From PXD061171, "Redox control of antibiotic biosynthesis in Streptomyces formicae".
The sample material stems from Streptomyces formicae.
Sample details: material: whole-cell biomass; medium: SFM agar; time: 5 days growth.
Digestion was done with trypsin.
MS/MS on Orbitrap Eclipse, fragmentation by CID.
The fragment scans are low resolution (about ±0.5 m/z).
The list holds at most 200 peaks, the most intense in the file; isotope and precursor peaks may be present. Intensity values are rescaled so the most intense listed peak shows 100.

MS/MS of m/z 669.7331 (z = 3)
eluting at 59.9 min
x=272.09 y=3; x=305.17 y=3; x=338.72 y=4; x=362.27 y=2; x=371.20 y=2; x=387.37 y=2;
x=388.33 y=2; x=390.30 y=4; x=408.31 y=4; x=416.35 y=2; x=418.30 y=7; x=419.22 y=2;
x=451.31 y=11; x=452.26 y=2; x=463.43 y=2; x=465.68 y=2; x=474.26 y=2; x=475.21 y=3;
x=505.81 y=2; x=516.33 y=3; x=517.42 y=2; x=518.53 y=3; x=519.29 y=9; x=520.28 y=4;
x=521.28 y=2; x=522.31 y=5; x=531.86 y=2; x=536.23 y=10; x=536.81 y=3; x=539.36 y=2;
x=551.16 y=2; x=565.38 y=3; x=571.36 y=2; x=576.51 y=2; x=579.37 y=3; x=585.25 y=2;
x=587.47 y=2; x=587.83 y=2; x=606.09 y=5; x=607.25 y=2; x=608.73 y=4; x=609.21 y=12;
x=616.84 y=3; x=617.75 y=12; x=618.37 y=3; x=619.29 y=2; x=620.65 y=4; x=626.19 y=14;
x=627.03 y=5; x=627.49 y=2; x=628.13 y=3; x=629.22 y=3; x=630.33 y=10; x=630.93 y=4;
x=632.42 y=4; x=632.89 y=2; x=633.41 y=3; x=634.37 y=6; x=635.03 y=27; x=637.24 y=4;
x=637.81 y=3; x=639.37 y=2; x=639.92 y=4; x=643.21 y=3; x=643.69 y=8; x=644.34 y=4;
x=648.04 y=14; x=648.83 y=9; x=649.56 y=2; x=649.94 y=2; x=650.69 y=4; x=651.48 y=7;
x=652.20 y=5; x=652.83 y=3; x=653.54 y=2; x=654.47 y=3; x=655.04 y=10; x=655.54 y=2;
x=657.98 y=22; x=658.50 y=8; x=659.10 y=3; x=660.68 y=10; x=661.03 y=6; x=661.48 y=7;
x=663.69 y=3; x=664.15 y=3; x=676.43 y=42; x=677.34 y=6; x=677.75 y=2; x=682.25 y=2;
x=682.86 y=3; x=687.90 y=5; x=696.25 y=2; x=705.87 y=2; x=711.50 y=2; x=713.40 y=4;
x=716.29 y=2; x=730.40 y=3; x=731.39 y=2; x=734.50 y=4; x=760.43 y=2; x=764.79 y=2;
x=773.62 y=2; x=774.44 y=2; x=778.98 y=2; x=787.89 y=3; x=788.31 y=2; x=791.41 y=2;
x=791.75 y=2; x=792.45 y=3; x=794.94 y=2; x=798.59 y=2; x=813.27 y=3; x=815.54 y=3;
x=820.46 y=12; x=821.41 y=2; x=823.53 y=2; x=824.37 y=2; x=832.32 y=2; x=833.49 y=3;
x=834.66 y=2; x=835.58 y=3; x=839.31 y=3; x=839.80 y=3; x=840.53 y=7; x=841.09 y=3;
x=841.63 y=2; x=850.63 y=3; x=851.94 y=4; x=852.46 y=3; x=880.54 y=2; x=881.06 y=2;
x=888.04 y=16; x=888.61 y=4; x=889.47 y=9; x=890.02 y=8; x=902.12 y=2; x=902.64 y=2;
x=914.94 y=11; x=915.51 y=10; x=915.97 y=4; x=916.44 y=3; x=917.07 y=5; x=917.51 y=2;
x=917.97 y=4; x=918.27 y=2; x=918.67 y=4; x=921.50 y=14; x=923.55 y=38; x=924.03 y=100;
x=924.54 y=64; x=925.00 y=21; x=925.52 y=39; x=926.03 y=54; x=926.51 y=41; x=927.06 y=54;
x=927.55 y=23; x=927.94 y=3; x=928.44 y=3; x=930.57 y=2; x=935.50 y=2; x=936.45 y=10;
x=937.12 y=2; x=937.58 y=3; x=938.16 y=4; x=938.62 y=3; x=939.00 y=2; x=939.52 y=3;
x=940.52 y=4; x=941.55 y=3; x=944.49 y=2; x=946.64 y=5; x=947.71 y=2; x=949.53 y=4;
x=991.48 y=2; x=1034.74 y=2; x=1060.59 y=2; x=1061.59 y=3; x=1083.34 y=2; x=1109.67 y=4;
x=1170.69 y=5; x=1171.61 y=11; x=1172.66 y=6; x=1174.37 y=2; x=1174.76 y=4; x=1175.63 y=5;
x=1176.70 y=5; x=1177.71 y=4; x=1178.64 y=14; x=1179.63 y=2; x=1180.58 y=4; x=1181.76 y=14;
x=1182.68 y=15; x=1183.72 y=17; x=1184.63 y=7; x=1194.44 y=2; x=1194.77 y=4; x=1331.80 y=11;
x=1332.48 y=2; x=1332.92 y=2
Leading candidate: (+304.21)-GGTLTVLNRDPQK(+304.21)
Conf.: fairly high, 90%
Modified residues: a TMTpro tag on the N-terminus and a TMTpro tag on K13
Elemental formula: C75[13C]14H153N21[15N]4O26
Theoretical neutral mass: 2006.1770 Da
Matched intensity: 9%
Bonds covered: 8 of 12
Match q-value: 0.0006
Protein: Solute-binding protein family 5 domain-containing protein (KY5_5282, A0A291QES0)
Location: 46-58
Species: Streptomyces formicae
Observed mass: 2006.177 Da
Peaks accounted for:
b1	362.27
y1	451.31
y1+i	452.26
b9²⁺	609.21
y3-H2O	658.50
y3	676.43
y3+i	677.34
b5	734.50
y4	791.41
b6	833.49
b6+i	834.66
b7	946.64
b8	1060.59
y6	1061.59
y7	1174.76
b10	1331.80